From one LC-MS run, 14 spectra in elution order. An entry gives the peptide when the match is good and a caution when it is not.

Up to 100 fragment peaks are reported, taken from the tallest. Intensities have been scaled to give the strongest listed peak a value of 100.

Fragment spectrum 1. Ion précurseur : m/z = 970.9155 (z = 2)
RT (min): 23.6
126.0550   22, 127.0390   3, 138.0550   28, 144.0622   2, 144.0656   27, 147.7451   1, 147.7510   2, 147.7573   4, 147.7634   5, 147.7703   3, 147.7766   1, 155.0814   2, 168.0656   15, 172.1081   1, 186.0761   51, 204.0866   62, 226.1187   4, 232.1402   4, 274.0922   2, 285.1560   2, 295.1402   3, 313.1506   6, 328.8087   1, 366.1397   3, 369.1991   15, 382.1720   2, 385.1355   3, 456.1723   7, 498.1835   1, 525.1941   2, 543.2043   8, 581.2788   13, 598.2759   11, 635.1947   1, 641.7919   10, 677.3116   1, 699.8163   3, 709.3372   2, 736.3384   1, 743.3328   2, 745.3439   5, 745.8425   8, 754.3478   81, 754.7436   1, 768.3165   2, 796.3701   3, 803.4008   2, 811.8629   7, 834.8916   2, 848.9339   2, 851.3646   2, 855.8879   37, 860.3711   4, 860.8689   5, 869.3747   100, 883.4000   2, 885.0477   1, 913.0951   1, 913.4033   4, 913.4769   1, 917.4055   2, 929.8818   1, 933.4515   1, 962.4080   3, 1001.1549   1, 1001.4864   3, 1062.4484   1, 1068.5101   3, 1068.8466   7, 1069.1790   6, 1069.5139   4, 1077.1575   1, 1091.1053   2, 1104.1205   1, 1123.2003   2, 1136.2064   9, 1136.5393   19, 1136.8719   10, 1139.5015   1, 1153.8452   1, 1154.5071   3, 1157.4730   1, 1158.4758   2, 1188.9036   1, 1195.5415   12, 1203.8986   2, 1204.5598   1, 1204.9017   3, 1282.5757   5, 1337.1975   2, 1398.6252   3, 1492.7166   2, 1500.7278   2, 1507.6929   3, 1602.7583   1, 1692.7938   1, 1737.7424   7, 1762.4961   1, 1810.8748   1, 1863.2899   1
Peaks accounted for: 232.1402 = y2, 369.1991 = y3, 385.1355 = b4, 456.1723 = b5, 525.1941 = b6-H2O, 543.2043 = b6, 581.2788 = y5, 699.8163 = y11^2, 709.3372 = y6, 743.3328 = y12^2, 768.3165 = b8, 796.3701 = y7, 855.8879 = y15^2, 883.4000 = y8, 913.4033 = y16^2, 962.4080 = precursor-NH3^2, 1398.6252 = y11
Potential peptides: {"DDPGASPQS(+203.08)SSQPDHGR": "highly likely"}
Precursor mass error: +1.1 ppm; Intensity explained: 15%; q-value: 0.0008

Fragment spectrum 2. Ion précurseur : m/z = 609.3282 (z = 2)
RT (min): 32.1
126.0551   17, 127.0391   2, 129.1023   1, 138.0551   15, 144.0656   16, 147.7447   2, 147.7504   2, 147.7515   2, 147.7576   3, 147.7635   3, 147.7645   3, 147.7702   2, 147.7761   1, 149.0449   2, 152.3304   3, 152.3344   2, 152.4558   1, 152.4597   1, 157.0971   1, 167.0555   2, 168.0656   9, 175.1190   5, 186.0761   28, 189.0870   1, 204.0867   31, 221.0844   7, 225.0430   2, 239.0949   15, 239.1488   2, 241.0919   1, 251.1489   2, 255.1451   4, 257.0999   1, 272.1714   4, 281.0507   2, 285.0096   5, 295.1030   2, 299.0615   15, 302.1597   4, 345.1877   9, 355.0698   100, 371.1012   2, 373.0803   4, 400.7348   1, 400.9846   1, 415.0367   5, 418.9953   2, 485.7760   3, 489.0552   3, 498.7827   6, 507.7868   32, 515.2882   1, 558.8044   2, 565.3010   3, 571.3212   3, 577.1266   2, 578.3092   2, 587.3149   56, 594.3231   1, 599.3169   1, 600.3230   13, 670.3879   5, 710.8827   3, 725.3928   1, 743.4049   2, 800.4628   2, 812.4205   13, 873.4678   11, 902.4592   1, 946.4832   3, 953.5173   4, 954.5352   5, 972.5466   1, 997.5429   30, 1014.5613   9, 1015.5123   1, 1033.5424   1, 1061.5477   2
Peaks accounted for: 175.1190 = y1, 189.0870 = b2, 255.1451 = y2-NH3, 272.1714 = y2, 345.1877 = b3, 515.2882 = y7^2, 558.8044 = y8^2, 600.3230 = precursor-H2O^2, 873.4678 = y6, 946.4832 = b7
Potential peptides: {"TSRPSIT(+203.08)PR": "less likely", "TSRPS(+203.08)ITPR": "less likely"}
The site of the modification is ambiguous.

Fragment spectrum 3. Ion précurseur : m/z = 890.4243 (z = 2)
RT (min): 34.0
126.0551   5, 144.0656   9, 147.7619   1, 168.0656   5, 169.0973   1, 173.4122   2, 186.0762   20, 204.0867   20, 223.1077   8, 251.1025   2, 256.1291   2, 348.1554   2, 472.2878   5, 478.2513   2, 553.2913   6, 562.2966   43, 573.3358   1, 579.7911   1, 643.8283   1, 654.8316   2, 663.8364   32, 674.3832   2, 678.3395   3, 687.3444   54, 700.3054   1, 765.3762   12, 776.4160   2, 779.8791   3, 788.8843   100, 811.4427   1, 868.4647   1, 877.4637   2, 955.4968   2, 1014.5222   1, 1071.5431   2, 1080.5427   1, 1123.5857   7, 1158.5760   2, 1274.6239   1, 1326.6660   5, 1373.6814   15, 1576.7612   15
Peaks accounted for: none made
Potential peptides: not identified

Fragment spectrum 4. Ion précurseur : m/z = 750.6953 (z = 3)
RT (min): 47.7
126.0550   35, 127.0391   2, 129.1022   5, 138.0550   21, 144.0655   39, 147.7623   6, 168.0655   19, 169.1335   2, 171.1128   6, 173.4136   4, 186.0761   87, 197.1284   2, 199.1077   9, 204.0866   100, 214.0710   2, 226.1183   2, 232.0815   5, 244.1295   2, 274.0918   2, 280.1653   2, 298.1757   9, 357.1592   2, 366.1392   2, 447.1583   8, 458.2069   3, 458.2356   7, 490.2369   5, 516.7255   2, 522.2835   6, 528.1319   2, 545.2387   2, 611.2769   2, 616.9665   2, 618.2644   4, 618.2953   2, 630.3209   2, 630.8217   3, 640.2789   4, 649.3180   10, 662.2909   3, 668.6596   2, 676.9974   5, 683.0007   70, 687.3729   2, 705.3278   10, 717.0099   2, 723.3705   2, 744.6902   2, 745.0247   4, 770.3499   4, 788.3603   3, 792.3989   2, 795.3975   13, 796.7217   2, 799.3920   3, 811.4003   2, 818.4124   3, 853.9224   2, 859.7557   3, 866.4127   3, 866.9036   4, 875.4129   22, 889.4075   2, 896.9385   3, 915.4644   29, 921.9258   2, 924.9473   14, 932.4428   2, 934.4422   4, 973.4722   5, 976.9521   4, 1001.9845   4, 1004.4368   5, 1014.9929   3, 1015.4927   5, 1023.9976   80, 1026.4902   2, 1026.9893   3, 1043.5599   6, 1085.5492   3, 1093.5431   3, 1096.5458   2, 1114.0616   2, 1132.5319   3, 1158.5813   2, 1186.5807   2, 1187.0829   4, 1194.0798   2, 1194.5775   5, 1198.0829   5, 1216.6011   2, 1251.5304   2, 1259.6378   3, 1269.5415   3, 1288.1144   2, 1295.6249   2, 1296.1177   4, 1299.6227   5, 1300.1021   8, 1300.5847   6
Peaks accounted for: 171.1128 = a2, 199.1077 = b2, 280.1653 = b3-H2O, 298.1757 = b3, 458.2069 = b4, 458.2356 = y9^2, 490.2369 = y5, 522.2835 = y10^2, 618.2953 = y6, 630.3209 = y12^2, 630.8217 = y12^2 13C, 705.3278 = y7, 717.0099 = y19^3, 723.3705 = y14^2, 744.6902 = precursor-H2O^3, 745.0247 = precursor-NH3^3, 818.4124 = y8, 896.9385 = y16^2, 915.4644 = y9, 976.9521 = y17^2, 1026.4902 = y18^2, 1026.9893 = y18^2 13C, 1043.5599 = y10, 1158.5813 = y11, 1259.6378 = y12
Potential peptides: {"TPVC(+57.02)S(+203.08)GSVTDKPLSQGNSGR": "less likely", "TPVC(+57.02)SGS(+203.08)VTDKPLSQGNSGR": "less likely", "TPVC(+57.02)SGSVT(+203.08)DKPLSQGNSGR": "less likely"}
The site of the modification is ambiguous.

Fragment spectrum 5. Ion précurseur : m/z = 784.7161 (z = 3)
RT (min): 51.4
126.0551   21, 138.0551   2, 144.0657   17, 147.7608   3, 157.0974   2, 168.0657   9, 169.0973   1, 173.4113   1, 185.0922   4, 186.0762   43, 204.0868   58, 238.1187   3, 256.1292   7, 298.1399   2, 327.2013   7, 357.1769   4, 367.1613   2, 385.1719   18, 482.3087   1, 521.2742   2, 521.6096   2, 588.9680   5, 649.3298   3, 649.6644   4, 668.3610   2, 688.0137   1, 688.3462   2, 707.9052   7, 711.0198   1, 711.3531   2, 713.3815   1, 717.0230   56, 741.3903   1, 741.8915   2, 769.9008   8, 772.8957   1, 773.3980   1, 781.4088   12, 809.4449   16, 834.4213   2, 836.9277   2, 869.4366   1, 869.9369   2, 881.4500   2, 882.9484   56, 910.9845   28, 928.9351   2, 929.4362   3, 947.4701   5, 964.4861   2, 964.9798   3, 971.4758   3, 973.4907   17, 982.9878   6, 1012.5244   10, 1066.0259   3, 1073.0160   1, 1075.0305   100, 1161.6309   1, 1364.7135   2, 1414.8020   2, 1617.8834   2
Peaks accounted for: 482.3087 = y4, 688.0137 = y19^3, 688.3462 = y19^3 13C, 741.3903 = y13^2, 741.8915 = y13^2 13C, 769.9008 = y14^2, 834.4213 = y15^2, 882.9484 = y16^2, 947.4701 = y17^2, 982.9878 = y18^2
Potential peptides: {"S(+203.08)PAEPEGGPAS(+203.08)EGAARPLPR": "less likely"}

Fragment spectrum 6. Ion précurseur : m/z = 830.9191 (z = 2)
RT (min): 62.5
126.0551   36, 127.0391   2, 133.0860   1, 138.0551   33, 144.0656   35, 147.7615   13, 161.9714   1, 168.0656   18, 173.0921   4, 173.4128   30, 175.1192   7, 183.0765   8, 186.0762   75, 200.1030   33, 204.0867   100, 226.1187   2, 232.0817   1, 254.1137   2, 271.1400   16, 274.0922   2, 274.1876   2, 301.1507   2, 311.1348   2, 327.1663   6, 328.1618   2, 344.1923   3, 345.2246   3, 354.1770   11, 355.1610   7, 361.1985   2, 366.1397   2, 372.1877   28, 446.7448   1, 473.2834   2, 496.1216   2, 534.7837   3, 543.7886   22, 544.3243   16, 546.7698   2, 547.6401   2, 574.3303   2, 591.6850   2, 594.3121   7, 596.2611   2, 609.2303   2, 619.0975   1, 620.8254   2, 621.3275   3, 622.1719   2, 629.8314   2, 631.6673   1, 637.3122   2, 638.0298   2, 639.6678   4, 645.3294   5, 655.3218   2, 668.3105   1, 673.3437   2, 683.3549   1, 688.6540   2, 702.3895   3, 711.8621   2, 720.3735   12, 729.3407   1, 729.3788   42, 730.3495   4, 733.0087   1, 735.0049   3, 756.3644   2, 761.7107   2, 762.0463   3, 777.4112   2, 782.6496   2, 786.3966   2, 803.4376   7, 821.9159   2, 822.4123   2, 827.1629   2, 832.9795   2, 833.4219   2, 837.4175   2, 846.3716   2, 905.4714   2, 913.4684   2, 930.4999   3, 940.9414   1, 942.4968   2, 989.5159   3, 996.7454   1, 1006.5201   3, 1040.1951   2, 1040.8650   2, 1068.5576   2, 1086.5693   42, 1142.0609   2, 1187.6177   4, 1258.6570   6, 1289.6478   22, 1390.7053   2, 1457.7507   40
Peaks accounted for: 175.1192 = y1, 183.0765 = b2-NH3, 200.1030 = b2, 254.1137 = b3-NH3, 271.1400 = b3, 274.1876 = y2, 344.1923 = a4, 345.2246 = y3, 354.1770 = b4-H2O, 355.1610 = b4-NH3, 372.1877 = b4, 473.2834 = y4, 637.3122 = b6-H2O, 645.3294 = y9^2, 655.3218 = b6, 756.3644 = b7, 777.4112 = y5, 786.3966 = y12-H2O^2, 821.9159 = precursor-H2O^2, 822.4123 = precursor-NH3^2, 905.4714 = y6, 1006.5201 = y7, 1289.6478 = y9, 1390.7053 = y10
Potential peptides: {"AQATPWTQT(+203.08)QAVR": "about even", "AQATPWT(+203.08)QTQAVR": "less likely"}
The site of the modification is ambiguous.

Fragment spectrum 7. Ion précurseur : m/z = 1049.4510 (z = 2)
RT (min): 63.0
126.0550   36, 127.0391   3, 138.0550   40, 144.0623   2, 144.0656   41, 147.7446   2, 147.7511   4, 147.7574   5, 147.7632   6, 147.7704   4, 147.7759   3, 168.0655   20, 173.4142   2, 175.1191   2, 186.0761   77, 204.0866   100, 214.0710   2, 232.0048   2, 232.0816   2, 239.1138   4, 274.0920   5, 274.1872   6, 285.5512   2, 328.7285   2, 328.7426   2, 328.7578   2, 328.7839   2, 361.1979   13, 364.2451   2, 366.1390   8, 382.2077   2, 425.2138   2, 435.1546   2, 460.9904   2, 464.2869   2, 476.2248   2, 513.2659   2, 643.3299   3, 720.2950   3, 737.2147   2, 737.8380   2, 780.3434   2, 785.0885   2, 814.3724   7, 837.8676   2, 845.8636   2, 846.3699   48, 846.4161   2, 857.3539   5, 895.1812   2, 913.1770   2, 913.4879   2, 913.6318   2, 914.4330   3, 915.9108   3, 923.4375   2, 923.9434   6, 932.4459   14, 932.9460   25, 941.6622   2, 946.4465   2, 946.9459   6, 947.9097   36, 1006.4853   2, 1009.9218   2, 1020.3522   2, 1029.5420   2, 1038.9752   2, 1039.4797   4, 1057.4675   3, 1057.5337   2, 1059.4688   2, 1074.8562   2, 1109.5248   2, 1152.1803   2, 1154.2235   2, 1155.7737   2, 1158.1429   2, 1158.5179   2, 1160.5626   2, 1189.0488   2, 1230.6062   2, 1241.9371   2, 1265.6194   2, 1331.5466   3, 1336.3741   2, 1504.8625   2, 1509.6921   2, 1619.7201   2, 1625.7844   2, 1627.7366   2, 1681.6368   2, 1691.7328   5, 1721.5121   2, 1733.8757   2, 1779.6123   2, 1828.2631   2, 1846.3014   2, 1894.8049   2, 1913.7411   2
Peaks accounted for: none made
Potential peptides: unidentified

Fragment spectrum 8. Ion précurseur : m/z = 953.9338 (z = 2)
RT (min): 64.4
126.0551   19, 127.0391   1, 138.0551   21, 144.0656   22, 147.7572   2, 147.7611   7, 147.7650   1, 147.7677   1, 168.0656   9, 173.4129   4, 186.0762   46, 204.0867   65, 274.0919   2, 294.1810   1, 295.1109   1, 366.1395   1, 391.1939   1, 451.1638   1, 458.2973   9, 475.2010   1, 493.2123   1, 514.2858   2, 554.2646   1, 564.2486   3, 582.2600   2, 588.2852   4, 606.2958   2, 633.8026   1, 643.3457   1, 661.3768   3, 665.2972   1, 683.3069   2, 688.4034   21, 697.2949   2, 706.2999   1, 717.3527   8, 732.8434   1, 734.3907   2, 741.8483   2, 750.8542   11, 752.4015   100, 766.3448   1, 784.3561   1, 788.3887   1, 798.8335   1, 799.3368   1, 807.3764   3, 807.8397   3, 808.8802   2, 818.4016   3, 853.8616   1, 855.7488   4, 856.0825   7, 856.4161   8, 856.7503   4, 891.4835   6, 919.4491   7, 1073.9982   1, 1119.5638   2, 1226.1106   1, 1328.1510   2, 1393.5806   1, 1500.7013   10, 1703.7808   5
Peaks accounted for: 391.1939 = y3, 717.3527 = y6, 808.8802 = y12^2, 818.4016 = y7, 919.4491 = y8
Potential peptides: {"S(+203.08)FM(+15.99)S(+203.08)LTTPTQSER": "less likely", "SFM(+15.99)SLTTPT(+203.08)QS(+203.08)ER": "less likely"}
The site of the modification is ambiguous.

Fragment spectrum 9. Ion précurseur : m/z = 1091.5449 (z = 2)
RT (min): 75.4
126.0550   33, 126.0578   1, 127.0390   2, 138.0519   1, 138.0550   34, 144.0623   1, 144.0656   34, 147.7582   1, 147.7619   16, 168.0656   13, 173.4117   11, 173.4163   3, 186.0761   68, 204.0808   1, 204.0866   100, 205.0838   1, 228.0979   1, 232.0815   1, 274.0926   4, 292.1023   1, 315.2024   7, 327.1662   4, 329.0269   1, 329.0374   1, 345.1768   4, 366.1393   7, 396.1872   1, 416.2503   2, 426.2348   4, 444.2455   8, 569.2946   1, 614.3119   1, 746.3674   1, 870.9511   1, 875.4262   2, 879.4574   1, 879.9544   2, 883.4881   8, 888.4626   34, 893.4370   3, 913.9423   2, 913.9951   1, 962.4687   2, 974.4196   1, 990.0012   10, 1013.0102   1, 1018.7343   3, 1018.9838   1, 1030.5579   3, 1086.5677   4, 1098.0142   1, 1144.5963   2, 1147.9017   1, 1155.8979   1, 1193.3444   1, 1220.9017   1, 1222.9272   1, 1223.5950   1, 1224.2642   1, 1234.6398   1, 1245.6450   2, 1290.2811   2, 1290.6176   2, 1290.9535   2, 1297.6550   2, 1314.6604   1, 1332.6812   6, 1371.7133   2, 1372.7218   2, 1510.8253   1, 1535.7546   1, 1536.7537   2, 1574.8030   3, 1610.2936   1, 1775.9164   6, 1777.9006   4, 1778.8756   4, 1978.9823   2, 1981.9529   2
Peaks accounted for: 315.2024 = y3, 426.2348 = y4-H2O, 444.2455 = y4, 883.4881 = y8, 1030.5579 = y9, 1144.5963 = y10, 1245.6450 = y11, 1314.6604 = y12-H2O, 1332.6812 = y12
Potential peptides: {"VS(+203.08)GT(+203.08)VSTNFPQTIEPAK": "less likely"}

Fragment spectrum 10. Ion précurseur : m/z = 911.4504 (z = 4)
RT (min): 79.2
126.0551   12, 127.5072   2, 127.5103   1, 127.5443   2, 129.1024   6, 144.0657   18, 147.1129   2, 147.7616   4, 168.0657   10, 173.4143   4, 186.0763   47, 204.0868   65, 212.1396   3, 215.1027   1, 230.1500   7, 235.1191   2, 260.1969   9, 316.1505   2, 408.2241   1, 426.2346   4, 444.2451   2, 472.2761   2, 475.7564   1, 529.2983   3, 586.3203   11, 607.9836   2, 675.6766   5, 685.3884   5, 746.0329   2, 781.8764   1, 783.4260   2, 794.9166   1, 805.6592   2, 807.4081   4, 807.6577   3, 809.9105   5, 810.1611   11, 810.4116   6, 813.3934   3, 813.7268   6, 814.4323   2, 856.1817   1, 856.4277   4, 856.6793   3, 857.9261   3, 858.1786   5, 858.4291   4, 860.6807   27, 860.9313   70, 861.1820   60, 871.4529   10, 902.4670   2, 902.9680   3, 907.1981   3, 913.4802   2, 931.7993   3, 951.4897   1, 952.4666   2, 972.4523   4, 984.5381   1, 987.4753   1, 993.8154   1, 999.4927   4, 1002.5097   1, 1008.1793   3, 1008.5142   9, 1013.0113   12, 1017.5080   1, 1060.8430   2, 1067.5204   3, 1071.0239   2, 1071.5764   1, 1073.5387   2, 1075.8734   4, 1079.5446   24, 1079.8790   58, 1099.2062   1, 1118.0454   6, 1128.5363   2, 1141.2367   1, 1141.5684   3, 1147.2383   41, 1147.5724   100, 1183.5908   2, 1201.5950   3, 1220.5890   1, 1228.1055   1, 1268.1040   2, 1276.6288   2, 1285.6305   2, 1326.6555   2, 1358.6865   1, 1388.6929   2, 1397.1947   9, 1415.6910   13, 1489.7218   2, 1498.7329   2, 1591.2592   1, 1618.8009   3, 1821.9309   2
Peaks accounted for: none made
Potential peptides: unassigned

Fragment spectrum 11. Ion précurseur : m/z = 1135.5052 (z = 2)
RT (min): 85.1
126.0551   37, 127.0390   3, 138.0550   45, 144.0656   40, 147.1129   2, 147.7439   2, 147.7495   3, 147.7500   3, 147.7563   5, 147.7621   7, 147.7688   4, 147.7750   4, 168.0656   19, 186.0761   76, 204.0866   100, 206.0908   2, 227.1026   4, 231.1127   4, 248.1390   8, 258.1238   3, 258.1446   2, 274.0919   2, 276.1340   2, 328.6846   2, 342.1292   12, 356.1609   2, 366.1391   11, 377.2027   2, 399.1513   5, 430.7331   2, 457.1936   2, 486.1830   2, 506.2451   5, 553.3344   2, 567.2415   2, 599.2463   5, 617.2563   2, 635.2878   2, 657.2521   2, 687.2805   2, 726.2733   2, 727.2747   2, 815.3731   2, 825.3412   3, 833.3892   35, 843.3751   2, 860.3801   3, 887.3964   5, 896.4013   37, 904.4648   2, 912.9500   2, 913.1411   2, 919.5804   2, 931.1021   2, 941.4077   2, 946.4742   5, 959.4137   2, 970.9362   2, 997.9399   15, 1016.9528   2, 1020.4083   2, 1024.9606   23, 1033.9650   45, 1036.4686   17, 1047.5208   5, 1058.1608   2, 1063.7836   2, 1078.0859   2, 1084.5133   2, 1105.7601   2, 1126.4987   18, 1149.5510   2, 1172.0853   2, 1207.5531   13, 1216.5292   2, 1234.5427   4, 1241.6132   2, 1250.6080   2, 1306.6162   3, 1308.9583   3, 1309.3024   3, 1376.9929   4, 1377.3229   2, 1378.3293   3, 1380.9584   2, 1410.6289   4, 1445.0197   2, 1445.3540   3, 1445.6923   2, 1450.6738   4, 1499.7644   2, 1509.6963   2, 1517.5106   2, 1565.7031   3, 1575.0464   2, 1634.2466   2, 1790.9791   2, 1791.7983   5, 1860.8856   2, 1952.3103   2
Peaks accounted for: 147.1129 = y1, 248.1390 = a2, 258.1238 = b2-H2O, 258.1446 = y2-H2O, 276.1340 = b2, 356.1609 = b3-NH3, 377.2027 = y3, 506.2451 = y4, 599.2463 = b5-H2O, 617.2563 = b5, 635.2878 = y5, 657.2521 = b6-NH3, 815.3731 = y7-H2O, 833.3892 = y7, 860.3801 = b8, 946.4742 = y8, 997.9399 = y16^2, 1020.4083 = b9, 1126.4987 = precursor-H2O^2, 1250.6080 = y9, 1410.6289 = y10, 1509.6963 = y11
Potential peptides: {"QFPEDGSVC(+57.02)T(+203.08)LPTEETEK": "less likely", "QFPEDGSVC(+57.02)TLPT(+203.08)EETEK": "less likely"}
The site of the modification is ambiguous.

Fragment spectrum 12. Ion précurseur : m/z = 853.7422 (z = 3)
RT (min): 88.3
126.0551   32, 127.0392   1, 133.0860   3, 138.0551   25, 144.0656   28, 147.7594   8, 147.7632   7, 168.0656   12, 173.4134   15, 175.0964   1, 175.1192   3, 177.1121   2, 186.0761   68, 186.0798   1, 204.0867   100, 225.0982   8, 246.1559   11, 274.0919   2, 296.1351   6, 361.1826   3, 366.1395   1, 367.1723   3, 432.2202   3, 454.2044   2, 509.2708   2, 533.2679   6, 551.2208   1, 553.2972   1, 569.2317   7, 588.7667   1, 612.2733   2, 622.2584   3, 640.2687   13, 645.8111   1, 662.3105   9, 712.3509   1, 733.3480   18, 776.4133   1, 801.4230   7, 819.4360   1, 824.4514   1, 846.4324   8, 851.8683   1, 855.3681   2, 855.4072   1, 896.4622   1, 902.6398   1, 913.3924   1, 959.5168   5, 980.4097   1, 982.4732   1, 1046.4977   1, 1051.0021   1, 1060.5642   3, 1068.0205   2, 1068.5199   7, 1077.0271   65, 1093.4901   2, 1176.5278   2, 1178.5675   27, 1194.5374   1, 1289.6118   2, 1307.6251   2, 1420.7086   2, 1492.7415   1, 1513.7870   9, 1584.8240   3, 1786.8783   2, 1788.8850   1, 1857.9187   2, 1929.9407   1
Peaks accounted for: none made
Potential peptides: no confident match

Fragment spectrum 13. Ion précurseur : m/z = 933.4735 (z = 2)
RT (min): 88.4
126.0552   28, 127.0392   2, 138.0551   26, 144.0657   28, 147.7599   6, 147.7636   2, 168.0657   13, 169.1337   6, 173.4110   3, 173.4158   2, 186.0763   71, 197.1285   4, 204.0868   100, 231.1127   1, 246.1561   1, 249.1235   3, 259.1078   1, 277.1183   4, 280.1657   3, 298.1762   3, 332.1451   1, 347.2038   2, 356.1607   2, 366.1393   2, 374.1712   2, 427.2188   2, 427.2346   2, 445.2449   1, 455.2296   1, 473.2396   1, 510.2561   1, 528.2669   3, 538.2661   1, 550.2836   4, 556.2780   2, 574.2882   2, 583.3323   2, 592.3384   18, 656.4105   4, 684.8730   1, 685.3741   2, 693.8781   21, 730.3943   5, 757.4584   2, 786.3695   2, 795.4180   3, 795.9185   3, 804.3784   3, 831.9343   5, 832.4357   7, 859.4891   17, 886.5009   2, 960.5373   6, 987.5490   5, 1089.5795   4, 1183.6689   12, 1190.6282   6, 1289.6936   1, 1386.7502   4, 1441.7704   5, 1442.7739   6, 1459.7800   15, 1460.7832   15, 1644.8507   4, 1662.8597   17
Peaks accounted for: 246.1561 = y2, 249.1235 = a2, 259.1078 = b2-H2O, 277.1183 = b2, 356.1607 = b3-H2O, 374.1712 = b3, 445.2449 = a4, 455.2296 = b4-H2O, 473.2396 = b4, 550.2836 = y3, 795.4180 = y11^2, 795.9185 = y11^2 13C, 859.4891 = y6, 960.5373 = y7, 1089.5795 = y8
Potential peptides: {"EFPVT(+203.08)ETPLVT(+203.08)AR": "less likely", "EFPVT(+203.08)ET(+203.08)PLVTAR": "less likely"}
The site of the modification is ambiguous.

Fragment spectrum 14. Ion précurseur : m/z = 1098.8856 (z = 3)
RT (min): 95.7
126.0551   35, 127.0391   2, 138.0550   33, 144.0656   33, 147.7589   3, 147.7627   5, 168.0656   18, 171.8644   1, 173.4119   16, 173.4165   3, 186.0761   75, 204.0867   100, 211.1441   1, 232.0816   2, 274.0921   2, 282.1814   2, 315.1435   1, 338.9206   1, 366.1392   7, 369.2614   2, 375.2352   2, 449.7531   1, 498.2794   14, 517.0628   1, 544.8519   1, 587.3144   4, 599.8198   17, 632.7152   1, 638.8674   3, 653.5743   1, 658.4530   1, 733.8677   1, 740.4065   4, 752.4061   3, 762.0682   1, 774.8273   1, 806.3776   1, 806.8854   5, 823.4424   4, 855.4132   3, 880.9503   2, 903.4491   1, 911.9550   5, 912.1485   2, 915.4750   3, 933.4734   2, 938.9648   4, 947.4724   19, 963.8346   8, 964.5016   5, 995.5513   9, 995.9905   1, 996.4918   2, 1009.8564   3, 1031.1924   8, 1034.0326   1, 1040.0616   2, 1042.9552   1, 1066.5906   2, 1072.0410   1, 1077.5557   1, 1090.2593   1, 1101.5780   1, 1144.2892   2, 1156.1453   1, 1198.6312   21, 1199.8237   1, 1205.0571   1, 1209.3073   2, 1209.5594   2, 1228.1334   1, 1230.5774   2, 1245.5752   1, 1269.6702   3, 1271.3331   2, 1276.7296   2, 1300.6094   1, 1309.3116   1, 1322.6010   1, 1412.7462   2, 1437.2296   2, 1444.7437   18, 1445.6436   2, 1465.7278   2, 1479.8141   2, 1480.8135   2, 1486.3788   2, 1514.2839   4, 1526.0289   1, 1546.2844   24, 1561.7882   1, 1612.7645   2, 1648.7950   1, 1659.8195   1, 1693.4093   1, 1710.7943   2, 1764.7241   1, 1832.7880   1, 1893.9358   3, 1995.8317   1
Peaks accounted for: none made
Potential peptides: unassigned

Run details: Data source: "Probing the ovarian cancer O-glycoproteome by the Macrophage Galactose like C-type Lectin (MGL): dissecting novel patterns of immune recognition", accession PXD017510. Derived from Homo sapiens. Sample details: strain: OVCAR-3; material: secretome (conditioned culture medium); genotype: COSMC knockout (SimpleCell); medium: RPMI 1640 with 10% fetal calf serum; health: ovarian cancer; extract: VVA lectin weak affinity chromatography Tn-glycopeptide enrichment. Protein digestion was performed with trypsin. Spectra were acquired by HCD fragmentation; the instrument was Orbitrap Fusion.